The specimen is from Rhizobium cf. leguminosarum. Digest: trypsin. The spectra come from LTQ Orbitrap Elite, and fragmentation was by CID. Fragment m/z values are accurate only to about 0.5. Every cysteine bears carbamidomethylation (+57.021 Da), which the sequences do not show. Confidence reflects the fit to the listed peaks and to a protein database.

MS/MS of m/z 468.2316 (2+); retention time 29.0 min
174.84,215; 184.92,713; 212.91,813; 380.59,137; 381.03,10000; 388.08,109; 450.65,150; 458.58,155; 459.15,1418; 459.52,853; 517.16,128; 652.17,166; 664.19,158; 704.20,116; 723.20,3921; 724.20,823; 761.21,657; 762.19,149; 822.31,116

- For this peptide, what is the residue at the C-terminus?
  Arginine, i.e. R.

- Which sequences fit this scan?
  SSPFEVNR, probability 98%

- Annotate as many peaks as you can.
  381.03 is y6++ | 388.08 is y3 | 459.15 is precursor-H2O++

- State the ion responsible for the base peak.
  The signal at m/z 381.03 is annotated y6++: the last 6 residues (PFEVNR), charge 2+.

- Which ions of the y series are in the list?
  y3 and y6.